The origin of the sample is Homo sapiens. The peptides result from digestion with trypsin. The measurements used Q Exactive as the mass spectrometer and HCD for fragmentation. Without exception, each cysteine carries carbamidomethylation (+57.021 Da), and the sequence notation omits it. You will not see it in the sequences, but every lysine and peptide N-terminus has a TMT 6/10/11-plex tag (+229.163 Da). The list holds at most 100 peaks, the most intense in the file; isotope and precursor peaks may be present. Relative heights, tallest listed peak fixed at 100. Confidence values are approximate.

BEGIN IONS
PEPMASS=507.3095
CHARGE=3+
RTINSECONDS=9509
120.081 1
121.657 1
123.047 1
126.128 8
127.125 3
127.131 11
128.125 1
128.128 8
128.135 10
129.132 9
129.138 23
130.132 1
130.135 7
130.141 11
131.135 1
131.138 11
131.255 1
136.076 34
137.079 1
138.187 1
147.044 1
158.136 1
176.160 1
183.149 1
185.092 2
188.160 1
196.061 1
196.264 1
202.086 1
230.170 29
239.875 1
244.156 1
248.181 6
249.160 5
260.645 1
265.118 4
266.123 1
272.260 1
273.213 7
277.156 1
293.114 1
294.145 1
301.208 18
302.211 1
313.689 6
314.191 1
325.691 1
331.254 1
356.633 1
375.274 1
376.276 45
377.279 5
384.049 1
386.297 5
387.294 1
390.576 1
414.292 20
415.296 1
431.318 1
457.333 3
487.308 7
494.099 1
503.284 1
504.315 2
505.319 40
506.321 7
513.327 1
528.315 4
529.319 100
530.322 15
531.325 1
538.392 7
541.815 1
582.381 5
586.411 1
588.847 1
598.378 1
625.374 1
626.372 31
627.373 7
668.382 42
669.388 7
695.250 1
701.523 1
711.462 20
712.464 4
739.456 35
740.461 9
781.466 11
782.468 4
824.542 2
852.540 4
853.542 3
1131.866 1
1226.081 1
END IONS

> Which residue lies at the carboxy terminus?
Lysine, written K.

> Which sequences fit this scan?
1. ALDPLLYEK (confidence 0.99)

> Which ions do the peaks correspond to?
mz,ion
376.28,y1+
505.32,y2+
668.38,y3+
781.47,y4+
301.21,b1+
414.29,b2+
529.32,b3+
626.37,b4+
739.46,b5+
852.54,b6+
487.31,y2-H2O+
244.16,y2-H2O++
325.69,y3-H2O++
273.21,a1+
386.30,a2+
598.38,a4+
711.46,a5+
824.54,a6+
249.16,int(LY-CO)
265.12,int(YE-CO)
277.16,int(LY)
293.11,int(YE)
136.08,imm Y
230.17,cleaved tag
126.13,tag reporter
127.13,tag reporter
127.13,tag reporter
128.13,tag reporter
128.13,tag reporter
128.14,tag reporter
129.13,tag reporter
129.14,tag reporter
130.13,tag reporter
130.14,tag reporter
130.14,tag reporter
131.14,tag reporter
131.14,tag reporter
137.08,imm Y iso1
266.12,int(YE-CO) iso1
302.21,b1+ iso1
377.28,y1+ iso1
415.30,b2+ iso1
506.32,y2+ iso1
530.32,b3+ iso1
531.33,b3+ iso2
627.37,b4+ iso1
669.39,y3+ iso1
712.46,a5+ iso1
740.46,b5+ iso1
782.47,y4+ iso1
853.54,b6+ iso1

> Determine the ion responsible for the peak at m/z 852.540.
It is b6+ at m/z 852.540: the first 6 residues (ALDPLL), charge 1+.

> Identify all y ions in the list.
y1, y2, y3 and y4.

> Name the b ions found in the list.
b1, b2, b3, b4, b5 and b6.

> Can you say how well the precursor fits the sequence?
The calculated m/z is 507.3094, so the error is +0.2 ppm.